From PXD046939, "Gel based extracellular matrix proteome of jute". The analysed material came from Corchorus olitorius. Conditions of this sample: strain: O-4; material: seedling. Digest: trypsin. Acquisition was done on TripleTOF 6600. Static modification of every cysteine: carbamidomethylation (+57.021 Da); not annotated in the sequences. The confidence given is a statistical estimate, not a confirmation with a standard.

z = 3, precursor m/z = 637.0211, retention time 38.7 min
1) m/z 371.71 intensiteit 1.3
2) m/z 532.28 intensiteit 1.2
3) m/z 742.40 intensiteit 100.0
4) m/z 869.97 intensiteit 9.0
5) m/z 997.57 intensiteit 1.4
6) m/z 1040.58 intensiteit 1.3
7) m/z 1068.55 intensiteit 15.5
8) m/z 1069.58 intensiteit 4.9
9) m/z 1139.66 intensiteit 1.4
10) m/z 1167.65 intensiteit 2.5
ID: GITLRPPDFAVPIDELR
Conf.: fairly confident
Calculated mass: 1908.0469 Da | Precursor error: -2.8 ppm | Bond coverage: 5 of 16 | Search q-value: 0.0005 | From protein: Aminotransferase, class I/classII (COLO4_12196, A0A1R3K1T2) | Protein positions: 119-135 | Organism: Corchorus olitorius | Observed mass: 1908.041 Da
Peaks accounted for:
1) m/z 371.71 intensiteit 1.3 [y6++]
2) m/z 532.28 intensiteit 1.2 [y4]
3) m/z 742.40 intensiteit 100.0 [y6]
4) m/z 869.97 intensiteit 9.0 [y15++]
5) m/z 997.57 intensiteit 1.4 [b9]
6) m/z 1040.58 intensiteit 1.3 [a10]
7) m/z 1068.55 intensiteit 15.5 [b10]
8) m/z 1069.58 intensiteit 4.9 [?]
9) m/z 1139.66 intensiteit 1.4 [a11]
10) m/z 1167.65 intensiteit 2.5 [b11]